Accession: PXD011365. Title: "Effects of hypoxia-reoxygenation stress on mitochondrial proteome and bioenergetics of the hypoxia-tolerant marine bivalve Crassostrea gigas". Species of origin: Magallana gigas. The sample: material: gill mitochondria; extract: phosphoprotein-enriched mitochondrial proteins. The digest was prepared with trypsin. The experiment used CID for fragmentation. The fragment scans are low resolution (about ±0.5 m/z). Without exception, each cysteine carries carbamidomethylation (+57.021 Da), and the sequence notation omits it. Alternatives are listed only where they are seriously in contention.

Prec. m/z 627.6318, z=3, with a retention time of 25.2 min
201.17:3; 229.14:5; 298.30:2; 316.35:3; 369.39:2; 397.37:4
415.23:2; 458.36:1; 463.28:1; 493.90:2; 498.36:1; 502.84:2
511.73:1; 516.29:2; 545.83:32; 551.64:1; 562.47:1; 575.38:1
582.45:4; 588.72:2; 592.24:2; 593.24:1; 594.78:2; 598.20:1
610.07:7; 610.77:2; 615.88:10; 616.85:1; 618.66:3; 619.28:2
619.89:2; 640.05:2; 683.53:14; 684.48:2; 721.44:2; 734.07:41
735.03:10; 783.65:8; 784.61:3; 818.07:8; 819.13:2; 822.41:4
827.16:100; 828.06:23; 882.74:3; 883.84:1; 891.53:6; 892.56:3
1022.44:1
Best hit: VESVTSDTGATSGEEGKAR
Estimated probability: 99%
Alternative assignments: none close
Elemental formula: C74H125N23O34
Matched intensity: 67%
Backbone bonds with an ion: 7 of 18
Peak identities: 201.17 is a2, 298.30 is b3-H2O, 316.35 is b3, 397.37 is b4-H2O, 415.23 is b4, 545.83 is y17-H2O+++, 582.45 is y12++, 594.78 is y18+++, 640.05 is y13++, 683.53 is y14++, 734.07 is y15++, 783.65 is y16++, 818.07 is y17-H2O++ or b17++, 827.16 is y17++, 891.53 is y18++